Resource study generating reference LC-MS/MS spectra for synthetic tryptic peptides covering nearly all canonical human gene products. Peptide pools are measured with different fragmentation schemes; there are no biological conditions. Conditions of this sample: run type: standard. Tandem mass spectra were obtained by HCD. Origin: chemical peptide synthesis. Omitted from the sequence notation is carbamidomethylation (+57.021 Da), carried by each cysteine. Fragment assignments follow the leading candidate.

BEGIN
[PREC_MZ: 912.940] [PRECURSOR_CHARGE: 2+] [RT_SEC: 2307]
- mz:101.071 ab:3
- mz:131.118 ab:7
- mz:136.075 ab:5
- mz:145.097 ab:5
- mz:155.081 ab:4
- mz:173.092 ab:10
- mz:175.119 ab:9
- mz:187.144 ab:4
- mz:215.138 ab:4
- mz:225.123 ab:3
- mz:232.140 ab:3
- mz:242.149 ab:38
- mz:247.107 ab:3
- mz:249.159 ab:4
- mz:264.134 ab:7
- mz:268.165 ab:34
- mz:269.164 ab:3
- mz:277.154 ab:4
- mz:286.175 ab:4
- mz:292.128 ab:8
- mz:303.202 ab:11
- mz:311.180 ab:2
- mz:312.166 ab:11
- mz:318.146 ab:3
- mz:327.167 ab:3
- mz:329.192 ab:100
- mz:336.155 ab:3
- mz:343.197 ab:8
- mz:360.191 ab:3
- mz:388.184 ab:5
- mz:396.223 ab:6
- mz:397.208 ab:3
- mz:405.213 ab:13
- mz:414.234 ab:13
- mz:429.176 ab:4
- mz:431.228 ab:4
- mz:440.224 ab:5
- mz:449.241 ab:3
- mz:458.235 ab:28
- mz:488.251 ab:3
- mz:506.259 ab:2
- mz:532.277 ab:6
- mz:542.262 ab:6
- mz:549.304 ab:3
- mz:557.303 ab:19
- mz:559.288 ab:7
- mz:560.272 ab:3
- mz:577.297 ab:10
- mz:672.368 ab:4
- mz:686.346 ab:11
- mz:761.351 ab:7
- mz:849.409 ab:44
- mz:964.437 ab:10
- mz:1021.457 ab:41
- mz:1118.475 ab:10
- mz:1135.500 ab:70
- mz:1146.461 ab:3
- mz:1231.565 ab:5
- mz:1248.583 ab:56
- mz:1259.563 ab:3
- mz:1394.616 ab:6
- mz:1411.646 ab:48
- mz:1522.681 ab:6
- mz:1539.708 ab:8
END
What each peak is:
  175.12 y1
  232.14 y2
  329.19 y3
  458.24 y4
  557.30 y5
  686.35 y6
  849.41 y7
  964.44 y8
  1021.46 y9
  1135.50 y10
  1248.58 y11
  1411.65 y12
  1539.71 y13
  173.09 b2
  286.18 b3
  414.23 b4
  577.30 b5
  311.18 y3-H2O
  312.17 y3-NH3
  440.22 y4-H2O
  1118.48 y10-NH3
  1231.57 y11-NH3
  1394.62 y12-NH3
  1522.68 y13-NH3
  761.35 y13-H2O++
  155.08 b2-H2O
  268.17 b3-H2O
  396.22 b4-H2O
  397.21 b4-NH3
  559.29 b5-H2O
  560.27 b5-NH3
  672.37 b6-H2O
  145.10 a2
  549.30 a5
  187.14 internal TL-CO
  215.14 internal TL
  242.15 internal LQ
  249.16 internal YL-CO
  264.13 internal QY-CO
  277.15 internal YL
  292.13 internal QY
  343.20 internal TLQ
  405.21 internal LQY
  506.26 internal TLQY
  101.07 immonium Q
  136.08 immonium Y
Candidate: ATLQYLNGDYEVEPGR
How sure: 99%
Calculated monoisotopic mass: 1823.8690 Da
Explained intensity: 90%
Cleavages seen: 14 of 15
Measured neutral mass: 1823.865 Da